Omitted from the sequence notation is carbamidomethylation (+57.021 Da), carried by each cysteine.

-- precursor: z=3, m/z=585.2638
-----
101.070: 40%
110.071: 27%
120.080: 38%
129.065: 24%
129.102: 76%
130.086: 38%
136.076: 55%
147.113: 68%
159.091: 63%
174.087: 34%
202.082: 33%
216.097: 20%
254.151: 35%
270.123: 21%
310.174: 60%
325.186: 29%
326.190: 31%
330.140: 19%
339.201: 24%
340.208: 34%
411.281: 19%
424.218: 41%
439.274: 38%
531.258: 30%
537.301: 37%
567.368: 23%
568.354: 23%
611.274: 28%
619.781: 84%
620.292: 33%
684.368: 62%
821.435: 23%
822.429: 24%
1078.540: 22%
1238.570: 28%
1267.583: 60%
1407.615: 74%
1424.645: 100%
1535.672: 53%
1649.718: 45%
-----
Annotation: 147.11: y1, 310.17: y2, 424.22: y3, 537.30: y4, 684.37: y5, 821.44: y6, 1078.54: y8, 1238.57: y9, 619.78: y9²⁺, 1424.65: y10, 202.08: b2, 330.14: b3, 129.10: y1-H2O, 130.09: y1-NH3, 531.26: y8-NH3²⁺, 611.27: y9-NH3²⁺, 1407.62: y10-NH3, 1535.67: y11-NH3, 174.09: a2, 216.10: int SQ, 101.07: Q immonium, 110.07: H immonium, 120.08: F immonium, 136.08: Y immonium, 159.09: W immonium
Putative peptide: NSQWCQEHFLNYK
Estimated confidence: 0.99
Formula: C78H108N22O23S | Precursor mass error: +1.0 ppm | Intensity explained: 71% | Backbone bonds with an ion: 10 of 12 | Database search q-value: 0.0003

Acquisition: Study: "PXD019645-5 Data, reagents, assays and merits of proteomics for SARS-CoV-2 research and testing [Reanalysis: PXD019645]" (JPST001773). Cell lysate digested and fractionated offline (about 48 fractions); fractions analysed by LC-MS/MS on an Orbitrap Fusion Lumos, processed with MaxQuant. Proteins were subjected to digestion with trypsin. Instrument: Orbitrap Fusion Lumos.